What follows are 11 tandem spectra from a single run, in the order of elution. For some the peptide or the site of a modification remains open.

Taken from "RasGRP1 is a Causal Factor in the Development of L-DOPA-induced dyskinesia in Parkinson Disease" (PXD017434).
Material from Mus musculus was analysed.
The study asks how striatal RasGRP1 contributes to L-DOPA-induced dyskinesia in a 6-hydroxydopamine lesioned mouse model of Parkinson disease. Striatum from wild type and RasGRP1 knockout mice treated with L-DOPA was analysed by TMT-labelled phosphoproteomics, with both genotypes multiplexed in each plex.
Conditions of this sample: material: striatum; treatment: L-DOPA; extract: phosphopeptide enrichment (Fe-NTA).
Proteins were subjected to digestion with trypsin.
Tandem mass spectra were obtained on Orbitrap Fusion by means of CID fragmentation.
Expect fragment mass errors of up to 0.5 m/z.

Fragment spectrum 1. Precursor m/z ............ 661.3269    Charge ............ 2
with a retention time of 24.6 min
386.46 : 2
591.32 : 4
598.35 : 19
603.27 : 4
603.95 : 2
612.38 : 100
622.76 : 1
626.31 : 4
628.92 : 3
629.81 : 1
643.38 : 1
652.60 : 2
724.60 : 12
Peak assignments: {"724.60": "y5", "386.46": "b2", "598.35": "b4", "626.31": "y5-H3PO4", "612.38": "parent-H3PO4++", "652.60": "parent-H2O++"}
Possible sequences:
1. (tmt)-GVPDS(ph)PERR [90%]
Chemical formula: C49[13C]4H90N16[15N]O20P | Monoisotopic mass: 1320.6390 Da | Share of listed intensity explained: 89% | Observed mass: 1320.639 Da | Order not shown by the fragments: G1-V2, P3-D4, S5-R9

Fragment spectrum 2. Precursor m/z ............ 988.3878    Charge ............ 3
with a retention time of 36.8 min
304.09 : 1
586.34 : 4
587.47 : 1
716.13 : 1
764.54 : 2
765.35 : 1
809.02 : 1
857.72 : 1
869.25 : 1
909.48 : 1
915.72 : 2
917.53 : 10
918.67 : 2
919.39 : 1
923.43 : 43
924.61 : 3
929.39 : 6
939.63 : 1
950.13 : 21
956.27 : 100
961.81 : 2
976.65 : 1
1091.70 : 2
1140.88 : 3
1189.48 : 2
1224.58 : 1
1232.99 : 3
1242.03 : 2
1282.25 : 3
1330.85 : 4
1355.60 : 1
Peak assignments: {"915.72": "y14++", "1189.48": "y18++", "586.34": "b3", "1330.85": "b19++", "1140.88": "y18-H3PO4++", "587.47": "b3 13C"}
Possible sequences:
1. (tmt)-QLDHES(ph)DDADREDEERS(ph)QDER [90%]
Chemical formula: C106[13C]4H174N35[15N]O56P2 | Monoisotopic mass: 2962.1454 Da | Share of listed intensity explained: 7% | Observed mass: 2962.142 Da | Order not shown by the fragments: Q1-D3, H4-D7, D8-D19, E20-R21

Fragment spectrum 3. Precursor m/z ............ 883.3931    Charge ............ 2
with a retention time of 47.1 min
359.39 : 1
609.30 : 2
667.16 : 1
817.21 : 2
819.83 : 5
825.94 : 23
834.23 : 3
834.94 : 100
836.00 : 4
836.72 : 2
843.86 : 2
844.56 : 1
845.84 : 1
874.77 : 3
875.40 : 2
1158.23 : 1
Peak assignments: {"609.30": "b3"}
Possible sequences:
1. (tmt)-EHLGPGSS(ph)QEMER [30%]
2. (tmt)-EHLGPGS(ph)SQEMER [30%]
3. something unlisted [40%]
Observed mass: 1764.772 Da

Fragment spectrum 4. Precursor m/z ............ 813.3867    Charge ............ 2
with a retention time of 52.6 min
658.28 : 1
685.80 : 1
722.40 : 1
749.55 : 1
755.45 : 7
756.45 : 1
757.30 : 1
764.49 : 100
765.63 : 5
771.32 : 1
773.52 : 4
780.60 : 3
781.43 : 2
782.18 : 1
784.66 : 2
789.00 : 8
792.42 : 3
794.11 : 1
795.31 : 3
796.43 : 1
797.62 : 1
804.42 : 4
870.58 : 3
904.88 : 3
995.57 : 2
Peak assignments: {"870.58": "y7", "764.49": "parent-H3PO4++", "804.42": "parent-H2O++"}
Possible sequences:
1. (tmt)-GGSS(ph)ASLHNSLMR [20%]
2. (tmt)-GGS(ph)SASLHNSLMR [20%]
3. (tmt)-GGSSAS(ph)LHNSLMR [20%]
4. something unlisted [40%]
Observed mass: 1624.759 Da

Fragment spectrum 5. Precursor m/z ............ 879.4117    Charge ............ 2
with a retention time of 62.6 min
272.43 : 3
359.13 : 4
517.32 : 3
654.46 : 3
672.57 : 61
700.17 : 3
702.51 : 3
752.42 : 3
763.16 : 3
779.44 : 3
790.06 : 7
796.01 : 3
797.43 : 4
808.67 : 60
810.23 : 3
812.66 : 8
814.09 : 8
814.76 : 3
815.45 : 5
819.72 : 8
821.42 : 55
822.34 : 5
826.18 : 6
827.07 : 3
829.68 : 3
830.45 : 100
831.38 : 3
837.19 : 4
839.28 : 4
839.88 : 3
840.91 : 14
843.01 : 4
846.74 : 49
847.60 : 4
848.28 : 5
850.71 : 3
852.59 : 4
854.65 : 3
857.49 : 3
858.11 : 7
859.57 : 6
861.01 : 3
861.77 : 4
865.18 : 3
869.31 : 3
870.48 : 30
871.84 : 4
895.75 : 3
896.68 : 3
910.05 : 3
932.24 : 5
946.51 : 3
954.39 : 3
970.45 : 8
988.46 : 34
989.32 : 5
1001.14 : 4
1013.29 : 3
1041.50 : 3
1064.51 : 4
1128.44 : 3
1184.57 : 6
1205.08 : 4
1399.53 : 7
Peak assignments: {"359.13": "y3", "672.57": "y6", "954.39": "y8", "1041.50": "y9", "517.32": "b3", "1399.53": "b11", "988.46": "b8-H3PO4", "830.45": "parent-H3PO4++", "870.48": "parent-H2O++", "989.32": "b8-H3PO4 13C"}
Possible sequences:
1. (tmt)-DTASLSTT(ph)PSESPR [40%]
2. (tmt)-DTAS(ph)LSTTPSESPR [20%]
3. (tmt)-DTASLSTTPS(ph)ESPR [15%]
4. (tmt)-DTASLST(ph)TPSESPR [10%]
5. something unlisted [15%]
Observed mass: 1756.809 Da

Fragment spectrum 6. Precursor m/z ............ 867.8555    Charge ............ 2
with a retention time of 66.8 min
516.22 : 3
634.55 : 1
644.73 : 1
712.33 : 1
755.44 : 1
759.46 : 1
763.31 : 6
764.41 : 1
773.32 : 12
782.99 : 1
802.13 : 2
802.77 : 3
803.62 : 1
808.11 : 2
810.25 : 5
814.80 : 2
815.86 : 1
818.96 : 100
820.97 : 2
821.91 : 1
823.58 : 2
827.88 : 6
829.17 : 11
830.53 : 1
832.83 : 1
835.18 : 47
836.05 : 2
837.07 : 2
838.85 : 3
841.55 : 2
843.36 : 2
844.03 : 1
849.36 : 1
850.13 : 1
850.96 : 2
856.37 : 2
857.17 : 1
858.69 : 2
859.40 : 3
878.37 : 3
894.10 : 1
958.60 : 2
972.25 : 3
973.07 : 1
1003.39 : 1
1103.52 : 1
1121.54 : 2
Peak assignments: {"763.31": "y6", "878.37": "y7", "972.25": "b6", "516.22": "b3-H3PO4", "1003.39": "b7-H3PO4", "829.17": "a5", "818.96": "parent-H3PO4++", "764.41": "y6 13C", "973.07": "b6 13C"}
Possible sequences:
1. (tmt)-GC(cam)S(ph)QDDEC(cam)VSLR [90%]
Chemical formula: C61[13C]4H109N19[15N]O29PS2 | Monoisotopic mass: 1733.6953 Da | Share of listed intensity explained: 51% | Observed mass: 1733.696 Da | Order not shown by the fragments: G1-D5, E7-R12

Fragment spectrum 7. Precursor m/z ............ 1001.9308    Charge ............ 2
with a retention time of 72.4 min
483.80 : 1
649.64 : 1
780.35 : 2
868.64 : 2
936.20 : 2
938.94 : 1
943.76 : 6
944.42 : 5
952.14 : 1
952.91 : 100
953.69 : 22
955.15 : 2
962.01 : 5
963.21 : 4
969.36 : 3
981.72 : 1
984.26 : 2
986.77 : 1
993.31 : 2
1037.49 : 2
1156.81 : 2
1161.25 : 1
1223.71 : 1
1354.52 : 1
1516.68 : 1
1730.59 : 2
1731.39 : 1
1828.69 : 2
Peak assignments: {"780.35": "y6", "1037.49": "y8", "1354.52": "b10", "1828.69": "b14", "868.64": "b7-H3PO4", "1516.68": "b12-H3PO4", "952.91": "parent-H3PO4++"}
Possible sequences:
1. (tmt)-GAGQQQS(ph)QEMMEVDR [90%]
Chemical formula: C73[13C]4H129N23[15N]O32PS2 | Monoisotopic mass: 2001.8488 Da | Share of listed intensity explained: 63% | Observed mass: 2001.847 Da | Order not shown by the fragments: G1-S7, Q8-E9, M11-D14

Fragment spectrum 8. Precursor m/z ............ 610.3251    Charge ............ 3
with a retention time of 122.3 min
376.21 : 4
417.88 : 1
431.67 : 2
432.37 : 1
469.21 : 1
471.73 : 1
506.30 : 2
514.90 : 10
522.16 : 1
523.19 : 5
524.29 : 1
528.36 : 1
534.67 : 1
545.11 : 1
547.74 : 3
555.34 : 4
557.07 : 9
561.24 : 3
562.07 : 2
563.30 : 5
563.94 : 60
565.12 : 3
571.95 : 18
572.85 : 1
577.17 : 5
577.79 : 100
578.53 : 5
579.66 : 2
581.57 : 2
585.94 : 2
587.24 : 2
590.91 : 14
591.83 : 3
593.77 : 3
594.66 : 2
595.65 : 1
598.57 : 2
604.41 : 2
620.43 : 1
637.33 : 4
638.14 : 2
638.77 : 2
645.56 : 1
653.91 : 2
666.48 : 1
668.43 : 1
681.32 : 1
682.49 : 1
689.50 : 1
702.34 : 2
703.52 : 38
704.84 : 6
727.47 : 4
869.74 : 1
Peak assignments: {"376.21": "y1", "523.19": "y2", "637.33": "y3", "563.94": "y7++", "703.52": "b5", "653.91": "b10++", "727.47": "b11++", "514.90": "y7-H3PO4++", "547.74": "b9-H3PO4++", "577.79": "parent-H3PO4+++", "524.29": "y2 13C"}
Possible sequences:
1. (tmt)-TTGTLPS(ph)PQNFK(tmt) [99%]
Chemical formula: C73[13C]8H132N17[15N]2O26P | Monoisotopic mass: 1827.9538 Da | Share of listed intensity explained: 65% | Observed mass: 1827.953 Da | Order not shown by the fragments: T1-L5, P6-Q9

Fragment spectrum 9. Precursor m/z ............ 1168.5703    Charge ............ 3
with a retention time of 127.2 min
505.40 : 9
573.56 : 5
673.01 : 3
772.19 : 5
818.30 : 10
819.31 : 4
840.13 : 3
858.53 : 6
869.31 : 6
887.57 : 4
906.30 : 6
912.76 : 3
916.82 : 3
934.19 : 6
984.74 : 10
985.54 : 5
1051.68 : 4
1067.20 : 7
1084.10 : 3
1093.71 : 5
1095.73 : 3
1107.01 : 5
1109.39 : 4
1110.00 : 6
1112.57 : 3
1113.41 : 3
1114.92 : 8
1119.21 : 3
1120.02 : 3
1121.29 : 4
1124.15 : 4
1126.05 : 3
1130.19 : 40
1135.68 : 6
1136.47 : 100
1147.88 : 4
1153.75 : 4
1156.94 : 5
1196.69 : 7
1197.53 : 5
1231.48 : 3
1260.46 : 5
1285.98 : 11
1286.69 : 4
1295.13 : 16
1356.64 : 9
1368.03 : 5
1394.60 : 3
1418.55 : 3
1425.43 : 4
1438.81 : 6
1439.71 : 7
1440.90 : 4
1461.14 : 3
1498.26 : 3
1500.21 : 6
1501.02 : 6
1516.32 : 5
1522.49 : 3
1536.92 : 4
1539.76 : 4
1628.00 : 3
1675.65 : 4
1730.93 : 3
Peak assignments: {"505.40": "y2", "818.30": "y5", "1439.71": "y9", "1124.15": "y18++", "858.53": "b6", "1356.64": "b11", "934.19": "b17++", "984.74": "b18++", "1500.21": "b26++", "887.57": "y6-H3PO4", "1438.81": "y10-H3PO4", "1539.76": "y11-H3PO4", "1153.75": "b9-NH3", "1295.13": "b23-H3PO4++", "819.31": "y5 13C"}
Possible sequences:
1. (tmt)-TLEVVSPSQSVTGSAGHTPYYQS(ph)PTDEK(tmt) [98%]
Chemical formula: C144[13C]8H238N35[15N]2O55P | Monoisotopic mass: 3502.6911 Da | Share of listed intensity explained: 23% | Observed mass: 3502.689 Da | Order not shown by the fragments: T1-S6, P7-S10, T12-H17, Y20-S23, P24-D26, E27-K28

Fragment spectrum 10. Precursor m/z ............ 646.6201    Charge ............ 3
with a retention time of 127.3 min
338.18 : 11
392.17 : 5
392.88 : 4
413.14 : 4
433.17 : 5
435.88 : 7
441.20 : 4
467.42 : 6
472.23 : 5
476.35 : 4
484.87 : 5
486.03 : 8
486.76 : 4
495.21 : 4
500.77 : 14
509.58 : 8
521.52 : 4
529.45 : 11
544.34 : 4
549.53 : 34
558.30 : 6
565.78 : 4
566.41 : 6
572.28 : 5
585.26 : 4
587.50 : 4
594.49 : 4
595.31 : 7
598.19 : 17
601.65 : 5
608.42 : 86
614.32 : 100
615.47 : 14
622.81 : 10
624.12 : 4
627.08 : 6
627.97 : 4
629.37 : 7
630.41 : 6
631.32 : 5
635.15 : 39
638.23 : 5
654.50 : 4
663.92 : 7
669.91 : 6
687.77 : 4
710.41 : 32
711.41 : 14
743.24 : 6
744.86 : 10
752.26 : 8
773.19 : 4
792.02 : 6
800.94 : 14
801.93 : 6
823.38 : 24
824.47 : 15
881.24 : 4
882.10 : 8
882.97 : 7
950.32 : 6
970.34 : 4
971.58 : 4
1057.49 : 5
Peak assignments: {"338.18": "y2", "595.31": "y4", "710.41": "y5", "823.38": "y6", "970.34": "y7", "1057.49": "y8", "529.45": "y8++", "635.15": "y10++", "881.24": "b6", "800.94": "b12++", "572.28": "b4-H3PO4", "509.58": "b8-H3PO4++", "549.53": "b8-H2O++", "614.32": "parent-H3PO4+++", "711.41": "y5 13C", "824.47": "y6 13C"}
Possible sequences:
1. (tmt)-GSES(ph)PNSFLDQEYR [75%]
2. (tmt)-GS(ph)ESPNSFLDQEYR [25%]
Observed mass: 1936.838 Da

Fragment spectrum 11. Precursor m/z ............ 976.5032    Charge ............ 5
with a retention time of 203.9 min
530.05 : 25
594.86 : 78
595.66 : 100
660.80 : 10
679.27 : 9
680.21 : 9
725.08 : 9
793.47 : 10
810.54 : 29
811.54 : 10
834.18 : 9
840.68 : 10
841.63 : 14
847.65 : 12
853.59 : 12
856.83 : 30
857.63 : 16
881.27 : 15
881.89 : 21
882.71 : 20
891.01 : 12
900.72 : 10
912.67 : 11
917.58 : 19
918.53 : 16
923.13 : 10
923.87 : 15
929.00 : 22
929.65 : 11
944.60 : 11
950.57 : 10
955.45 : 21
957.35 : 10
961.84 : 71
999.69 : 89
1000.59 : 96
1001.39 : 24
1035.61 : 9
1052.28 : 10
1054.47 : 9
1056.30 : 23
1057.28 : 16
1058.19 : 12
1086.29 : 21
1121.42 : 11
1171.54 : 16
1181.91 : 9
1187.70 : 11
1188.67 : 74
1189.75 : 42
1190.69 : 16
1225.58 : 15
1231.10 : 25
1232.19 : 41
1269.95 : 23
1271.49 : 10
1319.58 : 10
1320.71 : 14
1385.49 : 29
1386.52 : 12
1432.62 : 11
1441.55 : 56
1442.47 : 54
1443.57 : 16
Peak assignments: {"1188.67": "y8", "594.86": "y8++", "1319.58": "y9", "999.69": "y17++", "1056.30": "y18++", "530.05": "b5++", "900.72": "b12++", "1269.95": "b19++", "1441.55": "b22++", "1086.29": "b16-H3PO4++", "1271.49": "b20-H3PO4++", "1171.54": "y20++ or y8-NH3", "957.35": "parent-H3PO4^5", "1189.75": "y8 13C"}
Possible sequences:
1. (tmt)-SQQQK(tmt)PEEEAVSSSQS(ph)PTATEIPGPLGSGLMPPLPFFNK(tmt) [45%]
2. (tmt)-SQQQK(tmt)PEEEAVSSS(ph)QSPTATEIPGPLGSGLMPPLPFFNK(tmt) [10%]
3. (tmt)-SQQQK(tmt)PEEEAVSS(ph)SQSPTATEIPGPLGSGLMPPLPFFNK(tmt) [10%]
4. (tmt)-SQQQK(tmt)PEEEAVS(ph)SSQSPTATEIPGPLGSGLMPPLPFFNK(tmt) [10%]
5. something unlisted [25%]
Observed mass: 4877.480 Da